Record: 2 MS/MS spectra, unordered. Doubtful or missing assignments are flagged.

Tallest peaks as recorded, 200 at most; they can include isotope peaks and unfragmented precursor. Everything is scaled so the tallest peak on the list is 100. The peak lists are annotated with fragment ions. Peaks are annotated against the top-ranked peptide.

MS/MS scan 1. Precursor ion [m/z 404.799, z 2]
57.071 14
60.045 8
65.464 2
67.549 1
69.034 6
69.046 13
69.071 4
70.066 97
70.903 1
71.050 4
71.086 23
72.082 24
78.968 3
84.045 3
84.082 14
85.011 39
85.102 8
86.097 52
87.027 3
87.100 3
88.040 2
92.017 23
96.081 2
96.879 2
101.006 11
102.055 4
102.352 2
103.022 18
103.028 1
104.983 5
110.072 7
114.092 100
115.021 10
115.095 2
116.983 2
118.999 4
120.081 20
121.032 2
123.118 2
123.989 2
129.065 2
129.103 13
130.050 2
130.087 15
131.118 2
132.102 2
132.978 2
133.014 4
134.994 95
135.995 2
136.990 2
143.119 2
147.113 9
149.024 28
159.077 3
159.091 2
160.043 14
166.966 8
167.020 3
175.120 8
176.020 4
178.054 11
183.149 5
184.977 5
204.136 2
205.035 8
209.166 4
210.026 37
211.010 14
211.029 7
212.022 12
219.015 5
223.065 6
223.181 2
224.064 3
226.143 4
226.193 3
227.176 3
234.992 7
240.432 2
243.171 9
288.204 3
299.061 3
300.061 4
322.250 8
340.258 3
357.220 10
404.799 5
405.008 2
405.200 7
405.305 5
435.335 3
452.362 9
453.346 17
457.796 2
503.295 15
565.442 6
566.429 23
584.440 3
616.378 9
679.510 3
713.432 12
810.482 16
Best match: none found

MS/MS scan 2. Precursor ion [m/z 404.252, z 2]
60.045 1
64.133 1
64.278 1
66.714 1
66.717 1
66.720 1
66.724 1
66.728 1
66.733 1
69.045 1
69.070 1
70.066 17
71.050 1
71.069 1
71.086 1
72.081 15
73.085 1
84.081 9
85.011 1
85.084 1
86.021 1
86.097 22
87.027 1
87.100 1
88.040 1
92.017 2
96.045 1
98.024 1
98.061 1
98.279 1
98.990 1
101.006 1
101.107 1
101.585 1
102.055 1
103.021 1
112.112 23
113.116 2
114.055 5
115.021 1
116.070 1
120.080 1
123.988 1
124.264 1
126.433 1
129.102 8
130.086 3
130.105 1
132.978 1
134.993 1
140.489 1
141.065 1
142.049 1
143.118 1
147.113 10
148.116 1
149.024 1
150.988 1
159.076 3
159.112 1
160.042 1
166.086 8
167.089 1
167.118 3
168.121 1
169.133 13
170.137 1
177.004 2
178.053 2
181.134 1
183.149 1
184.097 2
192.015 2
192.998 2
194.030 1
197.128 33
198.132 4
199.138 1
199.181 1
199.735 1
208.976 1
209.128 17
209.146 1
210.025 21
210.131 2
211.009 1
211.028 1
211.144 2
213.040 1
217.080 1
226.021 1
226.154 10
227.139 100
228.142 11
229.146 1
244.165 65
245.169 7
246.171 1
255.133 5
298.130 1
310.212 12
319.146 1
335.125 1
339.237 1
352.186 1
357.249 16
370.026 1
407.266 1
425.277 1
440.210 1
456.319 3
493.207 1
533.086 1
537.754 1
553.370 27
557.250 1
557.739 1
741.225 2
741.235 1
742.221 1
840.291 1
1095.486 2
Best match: none found

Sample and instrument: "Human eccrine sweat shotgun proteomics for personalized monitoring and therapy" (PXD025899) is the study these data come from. Species: Homo sapiens. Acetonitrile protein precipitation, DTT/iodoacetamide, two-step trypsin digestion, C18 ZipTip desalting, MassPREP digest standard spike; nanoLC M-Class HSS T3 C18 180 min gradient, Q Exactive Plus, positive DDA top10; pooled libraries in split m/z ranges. Recorded for this sample: material: eccrine sweat; clinical group: healthy. Proteins were subjected to digestion with trypsin. Instrument: Q Exactive Plus. Multiply charged fragments may be listed at their singly charged m/z, since the data were charge-deconvoluted.